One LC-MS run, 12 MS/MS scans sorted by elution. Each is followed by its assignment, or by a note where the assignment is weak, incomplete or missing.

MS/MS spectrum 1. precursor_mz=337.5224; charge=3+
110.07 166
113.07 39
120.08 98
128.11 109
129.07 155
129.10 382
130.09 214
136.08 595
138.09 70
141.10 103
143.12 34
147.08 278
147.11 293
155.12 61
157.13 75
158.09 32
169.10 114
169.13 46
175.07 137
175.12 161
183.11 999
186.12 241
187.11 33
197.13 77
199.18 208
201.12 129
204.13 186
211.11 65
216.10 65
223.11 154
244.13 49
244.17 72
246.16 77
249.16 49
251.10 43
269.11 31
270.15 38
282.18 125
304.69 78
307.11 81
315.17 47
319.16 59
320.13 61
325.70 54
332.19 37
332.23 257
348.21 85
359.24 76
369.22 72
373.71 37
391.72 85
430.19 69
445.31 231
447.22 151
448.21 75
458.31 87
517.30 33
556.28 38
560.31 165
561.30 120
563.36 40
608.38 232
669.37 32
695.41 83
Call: EVSSYIK(cam)K, fair, 70% / another sequence or form, speculative, 30%
Peak identities: [(129.10, "y1-H2O"), (130.09, "y1-NH3"), (136.08, "Y immonium"), (147.11, "y1"), (201.12, "a2"), (211.11, "b2-H2O"), (304.69, "y4++"), (332.23, "y2"), (348.21, "y5++"), (391.72, "y6++"), (445.31, "y3"), (608.38, "y4"), (695.41, "y5")]

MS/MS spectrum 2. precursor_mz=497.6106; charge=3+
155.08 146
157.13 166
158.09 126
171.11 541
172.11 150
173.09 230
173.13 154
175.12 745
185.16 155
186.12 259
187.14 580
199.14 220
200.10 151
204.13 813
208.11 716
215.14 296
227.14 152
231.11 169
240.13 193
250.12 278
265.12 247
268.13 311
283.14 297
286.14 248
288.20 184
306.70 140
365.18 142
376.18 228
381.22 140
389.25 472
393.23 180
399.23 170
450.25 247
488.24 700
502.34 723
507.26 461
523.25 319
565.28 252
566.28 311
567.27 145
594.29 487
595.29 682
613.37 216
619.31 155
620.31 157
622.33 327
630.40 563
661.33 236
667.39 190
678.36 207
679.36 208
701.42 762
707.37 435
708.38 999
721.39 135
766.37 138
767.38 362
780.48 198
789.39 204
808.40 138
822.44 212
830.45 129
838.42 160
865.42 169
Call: KQYSPGQAQLTLR with an M+1 precursor, firm, 99%
Molecular formula: C65H108N20O20
Monoisotopic mass: 1488.8049 Da
Matched intensity: 25%
Source protein: Bifunctional purine biosynthesis protein ATIC (A0A8R2HNV9)
Position in protein: 196-208
Species: Bombyx mori
Order not fixed by the main ion series: K1-S4, P5-G6
Peak identities: [(158.09, "y1-NH3"), (175.12, "y1"), (186.12, "y3-H2O++"), (240.13, "b2-NH3"), (283.14, "internal PGQ"), (288.20, "y2"), (306.70, "y5-H2O++"), (389.25, "y3"), (502.34, "y4"), (507.26, "b4"), (613.37, "y5-NH3"), (630.40, "y5"), (661.33, "b6"), (789.39, "b7")]

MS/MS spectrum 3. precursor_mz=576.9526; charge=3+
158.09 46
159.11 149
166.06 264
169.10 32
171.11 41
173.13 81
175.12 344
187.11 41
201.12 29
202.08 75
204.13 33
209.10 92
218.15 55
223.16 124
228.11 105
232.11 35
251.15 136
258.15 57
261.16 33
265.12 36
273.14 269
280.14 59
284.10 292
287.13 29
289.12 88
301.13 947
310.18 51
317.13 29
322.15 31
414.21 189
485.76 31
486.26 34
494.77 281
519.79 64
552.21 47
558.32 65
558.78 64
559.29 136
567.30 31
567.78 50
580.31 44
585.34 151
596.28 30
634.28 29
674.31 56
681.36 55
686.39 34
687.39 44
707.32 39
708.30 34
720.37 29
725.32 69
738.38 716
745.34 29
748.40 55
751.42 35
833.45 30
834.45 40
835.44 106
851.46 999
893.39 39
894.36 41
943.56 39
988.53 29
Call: SNLGHSEPASGLC(cam)SIAK with an M+1 precursor, good, 85% / another sequence or form, speculative, 15%
Molecular formula: C71H118N22O26S
Monoisotopic mass: 1726.8308 Da
Matched intensity: 7%
Source protein: Fatty acid synthase (O01678)
Position in protein: 349-365
Species: Bombyx mori
Order not fixed by the main ion series: S1-N2, L3-S6, P8-A9, G11-I15, A16-K17
Peak identities: [(201.12, "y2-NH3"), (202.08, "b2"), (218.15, "y2"), (596.28, "b6"), (707.32, "b7-H2O"), (708.30, "b7-NH3"), (725.32, "b7"), (748.40, "y7"), (835.44, "y8")]

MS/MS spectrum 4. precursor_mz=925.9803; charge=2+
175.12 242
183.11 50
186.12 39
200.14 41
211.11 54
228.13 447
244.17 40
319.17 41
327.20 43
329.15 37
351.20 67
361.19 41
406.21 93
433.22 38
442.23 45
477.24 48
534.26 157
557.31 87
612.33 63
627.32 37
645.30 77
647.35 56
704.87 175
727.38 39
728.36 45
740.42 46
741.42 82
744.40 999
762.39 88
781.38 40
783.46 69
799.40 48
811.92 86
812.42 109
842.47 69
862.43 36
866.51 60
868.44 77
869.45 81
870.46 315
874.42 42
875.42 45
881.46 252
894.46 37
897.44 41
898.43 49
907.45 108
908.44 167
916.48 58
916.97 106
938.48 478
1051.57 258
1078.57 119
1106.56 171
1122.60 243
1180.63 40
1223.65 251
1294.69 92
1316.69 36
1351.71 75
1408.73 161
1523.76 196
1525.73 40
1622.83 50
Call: LNVN(deam)GGAIAMGHPVGASGAR with an M+1 precursor, fair, 80% / another sequence or form, speculative, 20%
Peak identities: [(175.12, "y1"), (200.14, "a2"), (211.11, "b2-NH3"), (228.13, "b2"), (327.20, "b3"), (442.23, "b4"), (612.33, "y13++"), (627.32, "b7"), (704.87, "y16++"), (762.39, "y17++"), (811.92, "y18++"), (812.42, "y18++ isotope"), (916.48, "prec-H2O++"), (916.97, "prec-NH3++"), (1223.65, "y13"), (1294.69, "y14"), (1351.71, "y15"), (1408.73, "y16"), (1523.76, "y17"), (1622.83, "y18")]

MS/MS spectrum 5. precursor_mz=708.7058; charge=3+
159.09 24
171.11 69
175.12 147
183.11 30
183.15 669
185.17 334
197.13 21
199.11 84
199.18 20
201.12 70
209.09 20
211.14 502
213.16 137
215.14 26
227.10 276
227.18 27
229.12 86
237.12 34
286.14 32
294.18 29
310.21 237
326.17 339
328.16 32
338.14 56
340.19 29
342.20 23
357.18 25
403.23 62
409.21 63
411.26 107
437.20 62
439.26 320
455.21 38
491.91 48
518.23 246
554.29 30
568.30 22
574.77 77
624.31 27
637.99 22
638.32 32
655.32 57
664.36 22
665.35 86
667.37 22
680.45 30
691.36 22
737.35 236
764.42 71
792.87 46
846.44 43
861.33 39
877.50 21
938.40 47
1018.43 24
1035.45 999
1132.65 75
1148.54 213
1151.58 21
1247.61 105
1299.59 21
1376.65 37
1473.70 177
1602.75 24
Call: IVPIVEPEVLPD(-h2o)GEHDLDR, tentative, 60% / IVPIVEPEVLPDGE(-h2o)HDLDR, speculative, 25%
Positional isomers that this scan does not fully resolve.
Peak identities under the best match: [(175.12, "y1"), (183.15, "internal PI-CO"), (185.17, "a2"), (197.13, "internal VP"), (199.11, "internal EP-CO"), (201.12, "internal VE-CO"), (209.09, "internal EP-H2O"), (211.14, "internal PI"), (213.16, "b2"), (227.10, "internal EP"), (229.12, "internal VE"), (310.21, "b3"), (326.17, "internal VEP"), (328.16, "y5++"), (342.20, "internal IVE"), (403.23, "y3"), (439.26, "internal PIVE"), (455.21, "internal VEPE"), (518.23, "y9++"), (574.77, "y10++"), (624.31, "y11++"), (637.99, "y17+++"), (638.32, "y17+++ isotope"), (655.32, "y5"), (665.35, "internal PIVEPE"), (737.35, "y13++"), (792.87, "y14-H2O++"), (877.50, "b8"), (938.40, "y8"), (1018.43, "y9-NH3"), (1035.45, "y9"), (1148.54, "y10"), (1247.61, "y11"), (1376.65, "y12"), (1473.70, "y13"), (1602.75, "y14")]

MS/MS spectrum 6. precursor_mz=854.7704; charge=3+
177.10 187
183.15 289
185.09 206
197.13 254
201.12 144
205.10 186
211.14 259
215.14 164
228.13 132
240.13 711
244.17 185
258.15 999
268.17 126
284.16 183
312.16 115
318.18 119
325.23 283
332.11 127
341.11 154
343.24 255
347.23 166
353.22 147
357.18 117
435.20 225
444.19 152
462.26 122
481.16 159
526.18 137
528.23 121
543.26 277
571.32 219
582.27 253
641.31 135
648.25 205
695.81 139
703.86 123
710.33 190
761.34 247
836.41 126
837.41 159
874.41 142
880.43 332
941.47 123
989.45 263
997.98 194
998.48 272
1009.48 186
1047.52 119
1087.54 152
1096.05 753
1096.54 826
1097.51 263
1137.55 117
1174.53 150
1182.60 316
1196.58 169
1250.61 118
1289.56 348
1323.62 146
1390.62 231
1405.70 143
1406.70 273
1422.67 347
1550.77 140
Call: IGSLPVSDELKGDIQEGLQFC(cam)QK with an M+1 precursor, firm, 99%
Molecular formula: C111H181N29O38S
Monoisotopic mass: 2560.2843 Da
Matched intensity: 40%
Source protein: Uncharacterized protein (101746276, A0A8R2AKH1)
Position in protein: 235-257
Species: Bombyx mori
Order not fixed by the main ion series: I1-S3, S7-L10, G12-I14, G17-L18, C21-K23
Peak identities: [(240.13, "b3-H2O"), (258.15, "b3"), (284.16, "internal PVS"), (332.11, "internal SDE"), (353.22, "b4-H2O"), (357.18, "internal DIQ"), (435.20, "y3"), (528.23, "internal PVSDE"), (582.27, "y4"), (641.31, "internal PVSDEL"), (710.33, "y5"), (880.43, "y7"), (997.98, "y17++"), (998.48, "y17++ isotope"), (1009.48, "y8"), (1047.52, "y18++"), (1087.54, "y19-NH3++"), (1096.05, "y19++"), (1137.55, "y9"), (1422.67, "y12"), (1550.77, "y13")]

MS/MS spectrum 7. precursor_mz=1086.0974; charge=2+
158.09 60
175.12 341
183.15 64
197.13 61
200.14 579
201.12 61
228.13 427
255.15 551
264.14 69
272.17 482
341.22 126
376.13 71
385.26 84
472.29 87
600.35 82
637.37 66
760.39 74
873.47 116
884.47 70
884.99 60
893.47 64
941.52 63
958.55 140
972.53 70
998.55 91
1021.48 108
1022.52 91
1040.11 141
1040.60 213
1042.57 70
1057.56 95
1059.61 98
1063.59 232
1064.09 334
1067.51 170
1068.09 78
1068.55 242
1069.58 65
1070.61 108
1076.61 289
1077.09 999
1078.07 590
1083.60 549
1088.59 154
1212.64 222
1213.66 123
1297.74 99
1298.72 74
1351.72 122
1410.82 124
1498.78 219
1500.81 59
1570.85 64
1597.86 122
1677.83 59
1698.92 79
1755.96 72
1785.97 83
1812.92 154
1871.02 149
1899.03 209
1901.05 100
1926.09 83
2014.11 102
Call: NILGGTVFREPILC(cam)QSIPR with an M+1 precursor, firm, 99%
Molecular formula: C96H160N28O27S
Monoisotopic mass: 2169.1728 Da
Matched intensity: 65%
Source protein: Isocitrate dehydrogenase [NADP] (100101164, Q1HQ47)
Position in protein: 126-144
Species: Bombyx mori
Order not fixed by the main ion series: N1-I2, G4-R9, P11-I12
Peak identities: [(158.09, "y1-NH3"), (175.12, "y1"), (200.14, "a2"), (201.12, "internal TV"), (228.13, "b2"), (255.15, "y2-NH3"), (272.17, "y2"), (341.22, "b3"), (376.13, "internal C(cam)QS"), (385.26, "y3"), (472.29, "y4"), (600.35, "y5"), (637.37, "b7-H2O"), (760.39, "y6"), (873.47, "y7"), (884.47, "b16-H2O++"), (893.47, "b16++"), (941.52, "b9-NH3"), (958.55, "b9"), (998.55, "b18++"), (1069.58, "b10-H2O"), (1076.61, "prec-H2O++"), (1077.09, "prec-NH3++"), (1083.60, "y9"), (1212.64, "y10"), (1297.74, "b12"), (1351.72, "y11-NH3"), (1410.82, "b13"), (1498.78, "y12-NH3"), (1570.85, "b14"), (1597.86, "y13-NH3"), (1698.92, "b15"), (1755.96, "y15-NH3"), (1785.97, "b16"), (1812.92, "y16-NH3"), (1899.03, "b17")]

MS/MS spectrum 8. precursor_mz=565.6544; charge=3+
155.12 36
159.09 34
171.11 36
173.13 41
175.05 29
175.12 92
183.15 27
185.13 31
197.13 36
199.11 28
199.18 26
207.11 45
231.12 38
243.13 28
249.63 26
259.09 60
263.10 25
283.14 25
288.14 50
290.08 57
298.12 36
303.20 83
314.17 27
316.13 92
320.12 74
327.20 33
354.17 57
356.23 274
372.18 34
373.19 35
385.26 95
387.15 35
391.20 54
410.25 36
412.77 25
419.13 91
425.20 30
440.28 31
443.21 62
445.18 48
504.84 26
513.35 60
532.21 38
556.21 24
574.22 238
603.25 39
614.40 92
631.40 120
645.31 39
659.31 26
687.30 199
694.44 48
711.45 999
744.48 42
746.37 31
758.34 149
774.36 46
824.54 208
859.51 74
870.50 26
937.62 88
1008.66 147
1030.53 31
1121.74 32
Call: (ac)-IC(cam)EEIAIIPTKPLR, good, 90%
Molecular formula: C76H131N19O22S
Monoisotopic mass: 1693.9437 Da
Matched intensity: 74%
Source protein: Small ribosomal subunit protein eS17 (RpS17, Q5UAM5)
Position in protein: 34-47
Species: Bombyx mori
Order not fixed by the main ion series: I1-C2, P12-L13
Peak identities: [(171.11, "internal PT-CO"), (175.12, "y1"), (185.13, "internal IA"), (199.11, "internal PT"), (243.13, "internal EI"), (259.09, "internal EE"), (288.14, "a2"), (290.08, "internal C(cam)E"), (298.12, "b2-H2O"), (314.17, "internal EIA"), (316.13, "b2"), (327.20, "internal PTK"), (354.17, "internal EEI-H2O"), (356.23, "y6++"), (372.18, "internal EEI"), (385.26, "y3"), (412.77, "y7++"), (419.13, "internal C(cam)EE"), (443.21, "internal EEIA"), (445.18, "b3"), (504.84, "y9++"), (513.35, "y4"), (532.21, "internal C(cam)EEI"), (556.21, "b4-H2O"), (574.22, "b4"), (614.40, "y5"), (659.31, "a5"), (687.30, "b5"), (711.45, "y6"), (758.34, "b6"), (824.54, "y7"), (937.62, "y8"), (1008.66, "y9"), (1121.74, "y10")]

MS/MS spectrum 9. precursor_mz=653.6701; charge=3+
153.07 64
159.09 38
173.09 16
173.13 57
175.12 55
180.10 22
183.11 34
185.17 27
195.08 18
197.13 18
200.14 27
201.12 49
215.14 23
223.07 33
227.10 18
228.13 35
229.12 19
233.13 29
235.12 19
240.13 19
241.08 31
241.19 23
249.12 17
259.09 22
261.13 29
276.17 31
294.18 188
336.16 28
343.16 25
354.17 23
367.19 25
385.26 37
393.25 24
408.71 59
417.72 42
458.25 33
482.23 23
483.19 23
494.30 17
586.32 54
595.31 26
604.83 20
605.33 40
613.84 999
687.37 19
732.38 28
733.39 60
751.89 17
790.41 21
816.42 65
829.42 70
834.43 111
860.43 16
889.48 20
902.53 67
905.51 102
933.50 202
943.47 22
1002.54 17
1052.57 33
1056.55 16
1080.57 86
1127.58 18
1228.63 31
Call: (ac)-ESLM(ox)LVTALNPHIGYDK, speculative, 35% / another sequence or form, fair, 65%
Peak identities: [(241.08, "b2-H2O"), (259.09, "b2"), (354.17, "b3-H2O"), (482.23, "y4"), (595.31, "y5"), (732.38, "y6"), (829.42, "y7"), (943.47, "y8"), (1056.55, "y9"), (1127.58, "y10"), (1228.63, "y11")]

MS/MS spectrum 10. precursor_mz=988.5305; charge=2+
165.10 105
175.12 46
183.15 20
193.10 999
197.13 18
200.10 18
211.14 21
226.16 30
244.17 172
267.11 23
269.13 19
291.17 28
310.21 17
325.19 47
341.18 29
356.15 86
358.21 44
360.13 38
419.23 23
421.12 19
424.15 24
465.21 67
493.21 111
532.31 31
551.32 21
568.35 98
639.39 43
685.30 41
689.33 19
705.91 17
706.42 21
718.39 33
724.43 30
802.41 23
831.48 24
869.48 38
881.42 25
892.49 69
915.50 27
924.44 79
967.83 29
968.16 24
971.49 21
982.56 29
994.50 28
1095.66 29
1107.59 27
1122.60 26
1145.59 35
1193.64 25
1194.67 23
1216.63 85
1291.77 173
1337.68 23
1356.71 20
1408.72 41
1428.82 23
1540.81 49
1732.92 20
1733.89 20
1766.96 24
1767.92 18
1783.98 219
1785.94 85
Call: no peptide assigned

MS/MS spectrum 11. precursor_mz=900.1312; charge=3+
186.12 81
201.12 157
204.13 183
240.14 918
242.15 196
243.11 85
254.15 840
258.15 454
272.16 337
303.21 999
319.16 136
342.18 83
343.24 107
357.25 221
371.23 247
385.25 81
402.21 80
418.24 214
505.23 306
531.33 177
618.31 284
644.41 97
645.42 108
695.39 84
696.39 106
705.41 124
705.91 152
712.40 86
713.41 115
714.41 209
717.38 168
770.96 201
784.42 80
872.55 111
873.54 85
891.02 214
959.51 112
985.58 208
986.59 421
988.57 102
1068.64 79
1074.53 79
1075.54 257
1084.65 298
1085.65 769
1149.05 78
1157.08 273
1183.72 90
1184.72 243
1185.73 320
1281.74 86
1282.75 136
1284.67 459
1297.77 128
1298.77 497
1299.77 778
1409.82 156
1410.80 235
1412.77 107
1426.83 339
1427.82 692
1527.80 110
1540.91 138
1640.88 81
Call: LSAIYGGTYMLDKPIDEIVLGEDGK with an M+1 precursor, firm, 99%
Molecular formula: C121H193N27O40S
Monoisotopic mass: 2696.3619 Da
Matched intensity: 28%
Source protein: Rab GDP dissociation inhibitor (101738804, A0A8R2ANU0)
Position in protein: 240-264
Species: Bombyx mori
Order not fixed by the main ion series: L1-S2, G6-M10, P14-I15, E17-I18, G21-E22, G24-K25
Peak identities: [(186.12, "y2-H2O"), (201.12, "b2"), (204.13, "y2"), (254.15, "b3-H2O"), (272.16, "b3"), (319.16, "y3"), (357.25, "a4"), (385.25, "b4"), (505.23, "y5"), (618.31, "y6"), (717.38, "y7"), (959.51, "y9"), (1074.53, "y10"), (1075.54, "y20++"), (1157.08, "y21++"), (1284.67, "y12"), (1412.77, "y13"), (1527.80, "y14"), (1640.88, "y15")]

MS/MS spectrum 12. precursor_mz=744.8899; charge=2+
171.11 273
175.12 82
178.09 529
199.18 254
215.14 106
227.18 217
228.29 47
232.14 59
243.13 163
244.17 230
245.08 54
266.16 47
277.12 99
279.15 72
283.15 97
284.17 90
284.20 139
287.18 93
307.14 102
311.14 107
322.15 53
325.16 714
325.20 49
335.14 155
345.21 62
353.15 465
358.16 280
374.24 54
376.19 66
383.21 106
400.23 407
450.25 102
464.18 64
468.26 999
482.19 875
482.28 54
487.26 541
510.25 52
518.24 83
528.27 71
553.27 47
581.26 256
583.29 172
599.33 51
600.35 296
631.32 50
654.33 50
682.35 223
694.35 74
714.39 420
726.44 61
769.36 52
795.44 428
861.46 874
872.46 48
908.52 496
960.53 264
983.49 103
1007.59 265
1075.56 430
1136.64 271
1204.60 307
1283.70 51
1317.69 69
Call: (ac)-YFEVILVDPSHK, fair, 80% / another sequence or form, speculative, 20%
Peak identities: [(178.09, "a1"), (199.18, "internal IL-CO"), (227.18, "internal IL"), (266.16, "y2-H2O"), (277.12, "internal FE"), (284.17, "y2"), (322.15, "internal PSH"), (325.16, "a2"), (335.14, "b2-H2O"), (353.15, "b2"), (376.19, "internal FEV"), (450.25, "y4-H2O"), (464.18, "b3-H2O"), (468.26, "y4"), (482.19, "b3"), (553.27, "a4"), (581.26, "b4"), (583.29, "y5"), (682.35, "y6"), (694.35, "b5"), (795.44, "y7"), (908.52, "y8"), (1007.59, "y9"), (1136.64, "y10"), (1283.70, "y11")]

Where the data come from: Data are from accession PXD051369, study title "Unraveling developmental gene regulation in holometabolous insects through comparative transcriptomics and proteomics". Organism: Bombyx mori. The protease here was trypsin. The measurements used Orbitrap Exploris 480 as the mass spectrometer and HCD for fragmentation.